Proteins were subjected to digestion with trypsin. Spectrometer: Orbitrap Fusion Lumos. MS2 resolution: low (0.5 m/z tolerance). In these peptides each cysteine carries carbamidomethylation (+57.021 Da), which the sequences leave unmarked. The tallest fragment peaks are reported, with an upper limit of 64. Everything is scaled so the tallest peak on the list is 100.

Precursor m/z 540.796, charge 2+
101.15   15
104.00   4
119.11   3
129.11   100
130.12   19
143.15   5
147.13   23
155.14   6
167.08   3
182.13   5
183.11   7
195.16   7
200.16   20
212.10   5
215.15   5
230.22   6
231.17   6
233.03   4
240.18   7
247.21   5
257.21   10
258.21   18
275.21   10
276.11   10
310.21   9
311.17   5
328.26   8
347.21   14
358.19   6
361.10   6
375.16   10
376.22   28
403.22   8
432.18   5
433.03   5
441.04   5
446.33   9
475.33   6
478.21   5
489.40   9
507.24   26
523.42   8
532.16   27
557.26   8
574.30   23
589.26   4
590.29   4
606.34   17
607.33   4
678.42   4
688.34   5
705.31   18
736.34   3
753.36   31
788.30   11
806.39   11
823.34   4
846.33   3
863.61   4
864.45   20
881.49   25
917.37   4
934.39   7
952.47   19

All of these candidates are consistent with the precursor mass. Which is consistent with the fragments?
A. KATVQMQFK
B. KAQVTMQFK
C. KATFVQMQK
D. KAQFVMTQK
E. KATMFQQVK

D fits best. Ion matches (b and y): 6 for A, 8 for B, 9 for C, 17 for D and 7 for E.

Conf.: very high, 99%
What each peak is: {"101.15": "a1", "104.00": "immonium M", "129.11": "y1-H2O", "147.13": "y1", "182.13": "b2-H2O", "183.11": "b2-NH3", "200.16": "b2", "257.21": "y2-H2O", "258.21": "y2-NH3", "275.21": "y2", "310.21": "b3-H2O", "328.26": "b3", "358.19": "y3-H2O", "376.22": "y3", "475.33": "b4", "507.24": "y4", "557.26": "b5-NH3", "574.30": "b5", "589.26": "y5-NH3", "606.34": "y5", "607.33": "y5+i", "688.34": "b6-NH3", "705.31": "b6", "736.34": "y6-NH3", "753.36": "y6", "806.39": "b7", "864.45": "y7-NH3", "881.49": "y7", "917.37": "b8-NH3", "952.47": "y8"}